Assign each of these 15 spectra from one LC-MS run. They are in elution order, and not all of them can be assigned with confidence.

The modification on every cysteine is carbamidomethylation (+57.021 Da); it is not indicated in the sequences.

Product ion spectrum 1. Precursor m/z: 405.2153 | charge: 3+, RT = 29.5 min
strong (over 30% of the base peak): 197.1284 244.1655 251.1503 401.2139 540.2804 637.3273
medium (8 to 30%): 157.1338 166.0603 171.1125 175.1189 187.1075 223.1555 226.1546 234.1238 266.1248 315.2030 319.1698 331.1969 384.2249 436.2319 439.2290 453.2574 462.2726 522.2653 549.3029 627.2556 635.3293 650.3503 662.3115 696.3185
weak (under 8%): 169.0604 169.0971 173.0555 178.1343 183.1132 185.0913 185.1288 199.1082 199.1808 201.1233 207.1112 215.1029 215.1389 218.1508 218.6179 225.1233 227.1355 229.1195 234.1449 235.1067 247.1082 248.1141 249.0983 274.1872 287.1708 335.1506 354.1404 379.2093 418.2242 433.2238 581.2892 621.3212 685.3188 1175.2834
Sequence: LHQGQTSFAPK
How sure: 0.99
Competing matches: nothing close
Mass error: -0.9 ppm; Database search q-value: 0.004; Order taken from the database: L1-H2, P10-K11
Labelled peaks: 218.6179 -> b4(2+), 223.1555 -> a2, 226.1546 -> y2-18, 244.1655 -> y2, 251.1503 -> b2, 315.2030 -> y3, 379.2093 -> b3, 436.2319 -> b4, 462.2726 -> y4, 549.3029 -> y5, 650.3503 -> y6

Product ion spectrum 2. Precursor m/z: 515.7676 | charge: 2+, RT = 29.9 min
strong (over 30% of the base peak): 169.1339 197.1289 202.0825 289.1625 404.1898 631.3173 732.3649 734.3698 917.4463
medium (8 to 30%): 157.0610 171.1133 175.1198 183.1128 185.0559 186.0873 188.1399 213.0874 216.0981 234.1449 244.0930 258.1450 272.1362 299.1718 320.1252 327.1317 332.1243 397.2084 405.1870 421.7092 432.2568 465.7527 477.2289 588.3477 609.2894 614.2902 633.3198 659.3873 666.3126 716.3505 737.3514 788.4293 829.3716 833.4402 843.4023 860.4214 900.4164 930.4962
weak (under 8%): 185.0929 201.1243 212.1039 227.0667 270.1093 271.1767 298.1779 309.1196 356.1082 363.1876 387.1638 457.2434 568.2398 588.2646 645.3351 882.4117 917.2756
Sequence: LGQTNLDNR
How sure: 0.99
Competing matches: nothing close
Mass error: +0.3 ppm; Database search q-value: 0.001; Order taken from the database: N5-L6
Labelled peaks: 171.1133 -> b2, 175.1198 -> y1, 271.1767 -> a3, 272.1362 -> y2-17, 289.1625 -> y2, 299.1718 -> b3, 387.1638 -> y3-17, 404.1898 -> y3, 421.7092 -> y7-18(2+), 457.2434 -> internal QTNL, 614.2902 -> y5-17, 631.3173 -> y5, 732.3649 -> y6, 843.4023 -> y7-17, 860.4214 -> y7, 900.4164 -> y8-17, 917.4463 -> y8

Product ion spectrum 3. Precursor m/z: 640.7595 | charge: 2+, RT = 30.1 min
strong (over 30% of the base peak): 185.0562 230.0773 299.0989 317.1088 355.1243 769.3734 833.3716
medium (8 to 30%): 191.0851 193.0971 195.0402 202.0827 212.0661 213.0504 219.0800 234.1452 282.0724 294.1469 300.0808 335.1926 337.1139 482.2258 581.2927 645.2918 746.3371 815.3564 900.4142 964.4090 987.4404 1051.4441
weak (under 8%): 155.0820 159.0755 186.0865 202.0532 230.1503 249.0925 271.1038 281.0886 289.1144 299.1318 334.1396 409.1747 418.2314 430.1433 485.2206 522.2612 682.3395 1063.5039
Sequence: DNSMSTYM(ox)TSK
How sure: 0.99
Competing matches: nothing close
Mass error: -1.3 ppm; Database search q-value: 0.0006; Order taken from the database: D1-N2, S10-K11
Labelled peaks: 191.0851 -> internal SM-28, 202.0827 -> a2, 212.0661 -> b2-18, 213.0504 -> b2-17, 219.0800 -> internal SM, 230.0773 -> b2, 234.1452 -> y2, 249.0925 -> internal M(ox)T, 289.1144 -> a3, 299.0989 -> b3-18, 300.0808 -> b3-17, 317.1088 -> b3, 335.1926 -> y3, 418.2314 -> y4-64, 430.1433 -> b4-18, 482.2258 -> y4, 581.2927 -> y5-64, 645.2918 -> y5, 682.3395 -> y6-64, 746.3371 -> y6, 769.3734 -> y7-64, 815.3564 -> y7-18, 833.3716 -> y7, 900.4142 -> y8-64, 964.4090 -> y8, 987.4404 -> y9-64, 1051.4441 -> y9

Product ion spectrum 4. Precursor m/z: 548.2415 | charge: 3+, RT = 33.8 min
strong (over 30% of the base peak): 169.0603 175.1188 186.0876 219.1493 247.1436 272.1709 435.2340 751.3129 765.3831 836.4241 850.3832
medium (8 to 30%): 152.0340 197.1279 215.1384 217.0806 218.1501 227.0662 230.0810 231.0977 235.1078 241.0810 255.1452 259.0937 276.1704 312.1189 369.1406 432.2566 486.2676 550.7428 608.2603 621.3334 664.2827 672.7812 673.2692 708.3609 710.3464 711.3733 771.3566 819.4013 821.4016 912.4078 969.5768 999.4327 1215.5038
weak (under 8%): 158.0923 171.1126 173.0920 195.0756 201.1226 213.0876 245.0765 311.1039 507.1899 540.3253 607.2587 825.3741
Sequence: GQIEDTSSDYDREK
How sure: 0.90
Competing matches: nothing close
Mass error: -5.6 ppm; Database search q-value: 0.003; Order taken from the database: G1-Q2, Y10-D11, R12-K14
Labelled peaks: 158.0923 -> a2, 169.0603 -> b2-17, 186.0876 -> b2, 432.2566 -> y3, 550.7428 -> y9(2+), 608.2603 -> y10(2+), 672.7812 -> y11(2+), 710.3464 -> y5, 825.3741 -> y6, 912.4078 -> y7, 999.4327 -> y8, 1215.5038 -> y10

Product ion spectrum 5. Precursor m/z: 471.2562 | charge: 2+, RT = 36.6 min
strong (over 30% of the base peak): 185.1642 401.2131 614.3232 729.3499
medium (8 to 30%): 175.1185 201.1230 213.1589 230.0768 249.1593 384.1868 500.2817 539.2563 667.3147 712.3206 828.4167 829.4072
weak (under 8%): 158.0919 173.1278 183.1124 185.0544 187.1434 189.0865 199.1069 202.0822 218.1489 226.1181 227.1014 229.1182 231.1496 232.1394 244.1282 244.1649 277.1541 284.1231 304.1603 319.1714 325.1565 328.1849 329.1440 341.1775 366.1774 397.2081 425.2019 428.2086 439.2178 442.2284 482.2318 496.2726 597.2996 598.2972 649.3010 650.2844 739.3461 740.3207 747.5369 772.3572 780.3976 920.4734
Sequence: LVDNVPER
How sure: 0.99
Competing matches: nothing close
Mass error: +0.1 ppm; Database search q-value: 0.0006; Order taken from the database: none
Labelled peaks: 158.0919 -> y1-17, 175.1185 -> y1, 185.1642 -> a2, 199.1069 -> internal PE-28, 202.0822 -> internal DN-28, 213.1589 -> b2, 227.1014 -> internal PE, 230.0768 -> internal DN, 304.1603 -> y2, 328.1849 -> b3, 329.1440 -> internal VDN, 384.1868 -> y3-17, 401.2131 -> y3, 425.2019 -> b4-17, 442.2284 -> b4, 500.2817 -> y4, 597.2996 -> y5-17, 614.3232 -> y5, 712.3206 -> y6-17, 729.3499 -> y6, 828.4167 -> y7

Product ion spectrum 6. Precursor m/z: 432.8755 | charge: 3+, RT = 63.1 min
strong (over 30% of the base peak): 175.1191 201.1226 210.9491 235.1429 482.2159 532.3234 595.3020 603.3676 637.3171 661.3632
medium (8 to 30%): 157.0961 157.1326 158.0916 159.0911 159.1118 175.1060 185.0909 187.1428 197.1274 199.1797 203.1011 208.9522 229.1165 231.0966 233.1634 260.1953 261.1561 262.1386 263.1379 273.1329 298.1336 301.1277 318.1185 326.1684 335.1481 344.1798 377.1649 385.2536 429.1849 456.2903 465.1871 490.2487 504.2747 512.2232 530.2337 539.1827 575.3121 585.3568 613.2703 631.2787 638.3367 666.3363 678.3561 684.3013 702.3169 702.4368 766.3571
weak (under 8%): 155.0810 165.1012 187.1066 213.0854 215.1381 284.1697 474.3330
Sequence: HYGATTAIFCR
How sure: 0.99
Competing matches: nothing close
Mass error: -2.6 ppm; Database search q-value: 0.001; Order taken from the database: H1-Y2, G3-A4
Labelled peaks: 158.0916 -> y1-17, 175.1191 -> y1, 273.1329 -> a2, 301.1277 -> b2, 318.1185 -> y2-17, 335.1481 -> y2, 429.1849 -> b4, 465.1871 -> y3-17, 482.2159 -> y3, 512.2232 -> b5-18, 530.2337 -> b5, 595.3020 -> y4, 613.2703 -> b6-18, 631.2787 -> b6, 666.3363 -> y5, 684.3013 -> b7-18, 702.3169 -> b7

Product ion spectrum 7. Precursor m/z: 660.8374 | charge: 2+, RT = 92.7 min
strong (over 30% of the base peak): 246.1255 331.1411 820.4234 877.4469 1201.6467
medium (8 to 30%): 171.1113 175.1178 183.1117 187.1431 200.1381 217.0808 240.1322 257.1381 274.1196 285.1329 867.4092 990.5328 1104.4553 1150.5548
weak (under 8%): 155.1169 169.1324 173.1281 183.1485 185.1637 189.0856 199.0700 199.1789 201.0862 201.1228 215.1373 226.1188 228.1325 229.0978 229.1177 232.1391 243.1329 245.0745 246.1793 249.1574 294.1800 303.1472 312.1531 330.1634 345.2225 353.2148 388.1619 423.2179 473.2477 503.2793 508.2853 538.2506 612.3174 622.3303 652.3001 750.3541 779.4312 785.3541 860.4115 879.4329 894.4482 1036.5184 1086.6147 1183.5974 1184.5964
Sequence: GICLGPTNYLGR
How sure: 0.99
Competing matches: nothing close
Mass error: -4.1 ppm; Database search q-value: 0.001; Order taken from the database: G1-I2, P6-T7
Labelled peaks: 171.1113 -> b2, 175.1178 -> y1, 232.1391 -> y2, 246.1255 -> internal IC-28, 274.1196 -> internal IC, 303.1472 -> a3, 331.1411 -> b3, 345.2225 -> y3, 508.2853 -> y4, 622.3303 -> y5, 820.4234 -> y7, 860.4115 -> y8-17, 877.4469 -> y8, 990.5328 -> y9, 1150.5548 -> y10

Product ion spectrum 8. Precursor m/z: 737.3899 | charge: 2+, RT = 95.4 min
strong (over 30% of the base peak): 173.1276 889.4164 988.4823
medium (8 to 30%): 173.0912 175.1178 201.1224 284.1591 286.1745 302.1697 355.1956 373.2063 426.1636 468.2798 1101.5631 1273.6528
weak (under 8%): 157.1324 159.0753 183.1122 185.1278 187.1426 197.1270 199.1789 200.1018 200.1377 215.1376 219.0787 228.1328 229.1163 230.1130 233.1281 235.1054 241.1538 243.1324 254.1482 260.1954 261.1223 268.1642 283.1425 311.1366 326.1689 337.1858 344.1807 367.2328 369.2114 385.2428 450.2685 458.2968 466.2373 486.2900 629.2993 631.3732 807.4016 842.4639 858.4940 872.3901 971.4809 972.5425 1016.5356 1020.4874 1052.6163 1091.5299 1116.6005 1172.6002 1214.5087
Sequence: TVTAIVPYYGYAR
How sure: 0.99
Competing matches: nothing close
Mass error: -0.8 ppm; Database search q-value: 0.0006; Order taken from the database: T1-V2, P7-Y8, G10-A12
Labelled peaks: 157.1324 -> internal AI-28, 173.0912 -> internal TA, 173.1276 -> a2, 175.1178 -> y1, 183.1122 -> b2-18, 185.1278 -> internal AI, 197.1270 -> internal VP, 201.1224 -> b2, 233.1281 -> internal PY-28, 235.1054 -> internal YA, 261.1223 -> internal PY, 268.1642 -> internal TAI-18, 284.1591 -> b3-18, 286.1745 -> internal TAI, 302.1697 -> b3, 355.1956 -> b4-18, 373.2063 -> b4, 385.2428 -> internal VTAI, 458.2968 -> a5, 466.2373 -> y4, 468.2798 -> b5-18, 486.2900 -> b5, 629.2993 -> y5, 872.3901 -> y7-17, 889.4164 -> y7, 988.4823 -> y8, 1101.5631 -> y9, 1172.6002 -> y10, 1273.6528 -> y11

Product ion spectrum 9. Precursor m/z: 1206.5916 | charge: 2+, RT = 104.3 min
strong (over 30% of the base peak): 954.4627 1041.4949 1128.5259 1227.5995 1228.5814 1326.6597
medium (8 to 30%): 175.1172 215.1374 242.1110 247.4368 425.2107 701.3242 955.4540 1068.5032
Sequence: TGTIEDANGNIVVSSPGVFEYSR
How sure: 0.90
Competing matches: nothing close
Mass error: +3.4 ppm; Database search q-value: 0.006; Order taken from the database: T1-I11, P16-V18, F19-E20, Y21-S22
Labelled peaks: 175.1172 -> y1, 215.1374 -> internal TI, 242.1110 -> b3-18, 425.2107 -> y3, 701.3242 -> y5, 954.4627 -> y8, 1041.4949 -> y9, 1068.5032 -> b11-18, 1128.5259 -> y10, 1227.5995 -> y11, 1326.6597 -> y12

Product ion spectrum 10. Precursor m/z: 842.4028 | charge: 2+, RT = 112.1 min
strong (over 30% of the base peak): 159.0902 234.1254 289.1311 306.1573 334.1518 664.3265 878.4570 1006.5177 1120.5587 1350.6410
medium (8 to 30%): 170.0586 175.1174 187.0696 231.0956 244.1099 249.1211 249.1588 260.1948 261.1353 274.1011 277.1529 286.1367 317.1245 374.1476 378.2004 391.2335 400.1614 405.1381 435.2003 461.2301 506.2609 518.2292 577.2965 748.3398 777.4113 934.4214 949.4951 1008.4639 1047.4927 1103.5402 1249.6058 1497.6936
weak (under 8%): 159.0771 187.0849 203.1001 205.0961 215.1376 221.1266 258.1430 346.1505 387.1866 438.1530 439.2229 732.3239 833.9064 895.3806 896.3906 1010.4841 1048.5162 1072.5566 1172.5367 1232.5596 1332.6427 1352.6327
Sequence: WFTENGATISADMIK
How sure: 0.99
Competing matches: nothing close
Mass error: -3.8 ppm; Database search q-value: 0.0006; Order taken from the database: W1-F2, I14-K15
Labelled peaks: 159.0771 -> internal SA, 159.0902 -> Imm-W, 187.0696 -> internal AD, 203.1001 -> internal TE-28, 215.1376 -> internal TI, 221.1266 -> internal FT-28, 231.0956 -> internal TE, 249.1211 -> internal FT, 260.1948 -> y2, 274.1011 -> internal SAD, 306.1573 -> a2, 334.1518 -> b2, 387.1866 -> internal ISAD, 391.2335 -> y3, 405.1381 -> internal SADM, 435.2003 -> b3, 506.2609 -> y4, 577.2965 -> y5, 664.3265 -> y6, 777.4113 -> y7, 878.4570 -> y8, 949.4951 -> y9, 1006.5177 -> y10, 1103.5402 -> y11-17, 1120.5587 -> y11, 1249.6058 -> y12, 1332.6427 -> y13-18, 1350.6410 -> y13

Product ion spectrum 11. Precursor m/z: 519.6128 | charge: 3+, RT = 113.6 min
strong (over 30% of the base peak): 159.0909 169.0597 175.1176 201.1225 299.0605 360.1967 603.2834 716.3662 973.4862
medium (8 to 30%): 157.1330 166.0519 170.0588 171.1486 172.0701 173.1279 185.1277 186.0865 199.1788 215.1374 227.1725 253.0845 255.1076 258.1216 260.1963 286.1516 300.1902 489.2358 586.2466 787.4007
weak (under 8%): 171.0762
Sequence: GQSLVVWAINEGQR
How sure: 0.99
Competing matches: nothing close
Mass error: +3.8 ppm; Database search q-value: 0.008; Order taken from the database: G1-Q2, S3-V6, G12-Q13
Labelled peaks: 157.1330 -> internal AI-28, 159.0909 -> Imm-W, 169.0597 -> b2-17, 173.1279 -> internal SL-28, 175.1176 -> y1, 185.1277 -> internal AI, 186.0865 -> b2, 201.1225 -> internal SL, 255.1076 -> b3-18, 258.1216 -> internal WA, 286.1516 -> y2-17, 300.1902 -> internal SLV, 360.1967 -> y3, 489.2358 -> y4, 586.2466 -> y5-17, 603.2834 -> y5, 716.3662 -> y6, 787.4007 -> y7, 973.4862 -> y8

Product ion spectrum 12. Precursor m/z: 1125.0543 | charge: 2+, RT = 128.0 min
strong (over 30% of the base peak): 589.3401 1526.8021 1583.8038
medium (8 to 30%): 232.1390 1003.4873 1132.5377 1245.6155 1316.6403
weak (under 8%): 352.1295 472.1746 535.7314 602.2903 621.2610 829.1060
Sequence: FGM(ox)SNIGPLALEGQGGDPFLGR
How sure: 0.90
Competing matches: nothing close
Mass error: -0.3 ppm; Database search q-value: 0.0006; Order taken from the database: F1-M3, S4-I6, P8-L9, G13-D17, P18-L20, G21-R22
Labelled peaks: 232.1390 -> y2, 352.1295 -> b3, 589.3401 -> y5, 602.2903 -> b6-64, 1003.4873 -> y10, 1132.5377 -> y11, 1245.6155 -> y12, 1316.6403 -> y13, 1526.8021 -> y15, 1583.8038 -> y16

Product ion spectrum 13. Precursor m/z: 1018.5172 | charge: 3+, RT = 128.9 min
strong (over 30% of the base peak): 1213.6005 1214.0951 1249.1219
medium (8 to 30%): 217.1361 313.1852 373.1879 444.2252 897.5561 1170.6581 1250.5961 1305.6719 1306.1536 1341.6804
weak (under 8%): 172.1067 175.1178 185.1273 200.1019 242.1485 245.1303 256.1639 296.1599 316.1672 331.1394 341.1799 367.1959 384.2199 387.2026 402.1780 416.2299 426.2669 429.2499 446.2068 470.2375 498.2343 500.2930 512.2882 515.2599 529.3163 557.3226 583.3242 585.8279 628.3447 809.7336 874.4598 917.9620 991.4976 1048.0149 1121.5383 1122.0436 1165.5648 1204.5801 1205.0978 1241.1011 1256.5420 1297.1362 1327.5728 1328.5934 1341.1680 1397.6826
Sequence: MLQAIAPSFNFSSSSISDGTDALRPATLR
How sure: 0.90
Competing matches: nothing close
Mass error: +0.3 ppm; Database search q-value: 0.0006; Order taken from the database: M1-L2, I5-A6, P7-S8, N10-D18, T20-D21, A22-L28
Labelled peaks: 172.1067 -> internal QA-28, 175.1178 -> y1, 185.1273 -> internal AI, 200.1019 -> internal QA, 217.1361 -> a2, 242.1485 -> internal LQ, 245.1303 -> b2, 256.1639 -> internal AIA, 313.1852 -> internal LQA, 373.1879 -> b3, 384.2199 -> internal QAIA, 416.2299 -> a4, 426.2669 -> internal LQAI, 444.2252 -> b4, 557.3226 -> y10(2+), 585.8279 -> y11(2+), 628.3447 -> b6, 897.5561 -> y8, 1048.0149 -> y20(2+), 1121.5383 -> y21(2+), 1122.0436 -> y21(2+) isotope, 1170.6581 -> y11, 1204.5801 -> y23-18(2+), 1205.0978 -> y23-17(2+), 1213.6005 -> y23(2+), 1214.0951 -> y23(2+) isotope, 1297.1362 -> y25-17(2+), 1305.6719 -> y25(2+), 1341.1680 -> y26(2+), 1341.6804 -> y26(2+) isotope

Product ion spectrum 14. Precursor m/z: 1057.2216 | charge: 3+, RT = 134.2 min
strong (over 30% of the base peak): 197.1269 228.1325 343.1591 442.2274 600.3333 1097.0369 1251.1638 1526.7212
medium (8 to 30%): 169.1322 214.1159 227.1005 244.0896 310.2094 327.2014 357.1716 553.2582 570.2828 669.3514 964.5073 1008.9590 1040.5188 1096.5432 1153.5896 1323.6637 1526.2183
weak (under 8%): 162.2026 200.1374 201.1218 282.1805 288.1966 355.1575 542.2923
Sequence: VQDINVPVLPESVADASIATWHVQPGEAVK
How sure: 0.60
Competing matches: something unlisted [0.40]
Labelled peaks: 169.1322 -> internal VP-28, 197.1269 -> internal VP, 200.1374 -> a2, 201.1218 -> internal SI, 214.1159 -> internal NV, 227.1005 -> internal PE, 228.1325 -> b2, 244.0896 -> internal QD, 310.2094 -> internal PVL, 327.2014 -> internal INV, 343.1591 -> b3, 355.1575 -> internal PGEA, 357.1716 -> internal QDI, 442.2274 -> internal DINV, 542.2923 -> a5, 553.2582 -> b5-17, 570.2828 -> b5, 600.3333 -> y6, 669.3514 -> b6, 964.5073 -> y9, 1096.5432 -> y21(2+), 1097.0369 -> y21(2+) isotope

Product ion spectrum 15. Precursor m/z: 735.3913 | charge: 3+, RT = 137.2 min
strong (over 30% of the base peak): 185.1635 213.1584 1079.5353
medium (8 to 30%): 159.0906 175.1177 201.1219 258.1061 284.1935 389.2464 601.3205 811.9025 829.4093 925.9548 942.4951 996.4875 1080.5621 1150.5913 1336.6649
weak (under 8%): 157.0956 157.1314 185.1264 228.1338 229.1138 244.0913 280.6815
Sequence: VIAADIDAVWAHLNNPDTLR
How sure: 0.90
Competing matches: nothing close
Mass error: +6.1 ppm; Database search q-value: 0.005; Order taken from the database: V1-I2, A4-V9, P16-D17, T18-L19
Labelled peaks: 157.1314 -> internal IA-28, 159.0906 -> Imm-W, 175.1177 -> y1, 185.1264 -> internal IA, 185.1635 -> a2, 213.1584 -> b2, 228.1338 -> internal LN, 258.1061 -> internal AAD, 284.1935 -> b3, 389.2464 -> y3, 601.3205 -> y5, 829.4093 -> y7, 942.4951 -> y8, 996.4875 -> y18(2+), 1079.5353 -> y9, 1150.5913 -> y10, 1336.6649 -> y11

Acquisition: Proteins were proteolysed with trypsin. MS used: Q Exactive.